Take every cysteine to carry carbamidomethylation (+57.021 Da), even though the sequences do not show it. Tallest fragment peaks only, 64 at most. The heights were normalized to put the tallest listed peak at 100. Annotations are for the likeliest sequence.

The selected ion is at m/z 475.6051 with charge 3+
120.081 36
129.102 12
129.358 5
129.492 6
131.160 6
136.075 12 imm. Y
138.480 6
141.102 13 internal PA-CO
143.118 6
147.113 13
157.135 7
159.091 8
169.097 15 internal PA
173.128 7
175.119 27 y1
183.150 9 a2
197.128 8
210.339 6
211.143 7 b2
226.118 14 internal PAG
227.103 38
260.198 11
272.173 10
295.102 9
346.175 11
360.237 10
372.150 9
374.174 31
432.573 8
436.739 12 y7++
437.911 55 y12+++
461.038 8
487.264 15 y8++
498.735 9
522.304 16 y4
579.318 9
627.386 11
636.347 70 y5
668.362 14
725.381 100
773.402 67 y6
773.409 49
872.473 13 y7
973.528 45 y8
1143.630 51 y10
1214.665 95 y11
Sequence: LPAGLTVHNAYIR
Reliability: very high
Modifications: none
Elemental formula: C65H105N19O17
Intensity explained: 54%
Bond coverage: 9 of 12
Protein: Cyclin-dependent kinase 1 (LOC113503045, A0A7E5WIV3)
Location: 292-304
Protein's organism: Trichoplusia ni
Precursor neutral mass: 1423.793 Da
Residues whose order the peaks leave open: G4-L5, A10-I12

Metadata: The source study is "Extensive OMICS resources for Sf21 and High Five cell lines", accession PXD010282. The study covers Spodoptera frugiperda and Trichoplusia ni. The protease here was trypsin. Fragment peaks have been charge-reduced to 1+ wherever their charge could be determined.